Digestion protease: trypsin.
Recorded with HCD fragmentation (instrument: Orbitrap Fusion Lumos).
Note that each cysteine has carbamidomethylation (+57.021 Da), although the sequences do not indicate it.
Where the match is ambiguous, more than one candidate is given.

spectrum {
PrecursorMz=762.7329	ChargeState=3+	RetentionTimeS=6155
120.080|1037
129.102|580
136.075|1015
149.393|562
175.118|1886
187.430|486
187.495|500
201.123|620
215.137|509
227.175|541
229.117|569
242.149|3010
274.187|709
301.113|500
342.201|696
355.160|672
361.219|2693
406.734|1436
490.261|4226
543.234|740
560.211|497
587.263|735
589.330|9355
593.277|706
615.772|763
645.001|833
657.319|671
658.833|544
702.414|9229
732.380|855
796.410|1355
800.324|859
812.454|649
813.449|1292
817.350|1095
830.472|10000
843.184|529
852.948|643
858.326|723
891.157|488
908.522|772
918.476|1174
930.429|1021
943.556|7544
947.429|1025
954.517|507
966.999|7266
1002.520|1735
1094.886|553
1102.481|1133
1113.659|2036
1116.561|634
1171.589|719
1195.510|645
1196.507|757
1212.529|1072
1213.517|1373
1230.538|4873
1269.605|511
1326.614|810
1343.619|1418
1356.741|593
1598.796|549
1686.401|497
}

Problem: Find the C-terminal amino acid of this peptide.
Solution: Arginine [R].

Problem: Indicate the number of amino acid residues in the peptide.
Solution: Residue count: 21.

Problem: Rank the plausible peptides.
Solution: LDLSNNCLGDAGILQLVESVR
Match probability: 99%

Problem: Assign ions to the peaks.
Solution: 175.118: y1, 201.123: a2, 227.175: internal-IL, 229.117: b2, 242.149: internal-LQ, 274.187: y2, 301.113: internal-GDAG, 342.201: b3, 361.219: y3, 406.734: y7-H2O++, 490.261: y4, 589.330: y5, 657.319: b6, 702.414: y6, 800.324: b7-NH3, 812.454: y7-H2O, 813.449: y7-NH3, 817.350: b7, 830.472: y7, 930.429: b8, 943.556: y8, 1102.481: b10, 1113.659: y10, 1212.529: b12-H2O, 1213.517: b12-NH3, 1230.538: b12, 1343.619: b13, 1356.741: y13